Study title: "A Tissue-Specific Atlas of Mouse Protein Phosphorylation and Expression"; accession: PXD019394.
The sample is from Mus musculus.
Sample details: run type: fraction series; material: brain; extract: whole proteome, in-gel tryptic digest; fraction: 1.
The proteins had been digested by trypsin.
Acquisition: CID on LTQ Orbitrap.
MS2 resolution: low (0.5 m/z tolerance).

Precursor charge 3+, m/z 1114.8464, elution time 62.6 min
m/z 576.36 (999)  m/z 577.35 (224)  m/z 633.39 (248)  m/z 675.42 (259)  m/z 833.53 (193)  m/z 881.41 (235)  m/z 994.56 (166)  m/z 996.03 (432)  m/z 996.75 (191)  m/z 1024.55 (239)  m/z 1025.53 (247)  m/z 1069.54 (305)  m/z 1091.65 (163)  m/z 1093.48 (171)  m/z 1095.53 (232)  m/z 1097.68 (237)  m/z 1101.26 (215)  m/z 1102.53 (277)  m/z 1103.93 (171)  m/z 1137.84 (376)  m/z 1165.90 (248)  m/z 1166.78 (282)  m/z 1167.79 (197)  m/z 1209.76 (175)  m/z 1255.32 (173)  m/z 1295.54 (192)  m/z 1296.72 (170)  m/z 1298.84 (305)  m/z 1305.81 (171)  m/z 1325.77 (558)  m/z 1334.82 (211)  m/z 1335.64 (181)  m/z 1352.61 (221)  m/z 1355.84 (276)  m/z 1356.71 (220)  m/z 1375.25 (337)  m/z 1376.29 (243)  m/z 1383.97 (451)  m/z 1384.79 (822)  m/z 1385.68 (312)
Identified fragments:
y(6) 576.36
y(7) +V 675.42
y(9) +SA 833.53
y(14) 1335.64
y(20)²⁺ 996.03
y(21)²⁺ +G 1024.55
y(23)²⁺ +PE 1137.84
y(25)²⁺ +SG 1209.76
b(10) 1069.54
b(12) +PE 1295.54
b(13) +G 1352.61
b(25)²⁺ 1298.84
b(26)²⁺ +A 1334.82
b(27)²⁺ +V 1383.97
b(9)-H2O 994.56
b(26)-H2O²⁺ 1325.77
b(27)-H2O²⁺ 1375.25
y(6) M+1 577.35
b(12) M+1 1296.72
Best candidate: FPTSTYDLSGPEGPGPFE[Carbamidomethyl]ASQSAESAVPASSSK
Chance of being right: 25%
Competing matches: FPTSTYDLSGPEGPGPFEASQSAE[Carbamidomethyl]SAVPASSSK - 10%
Observed mass: 3341.517 Da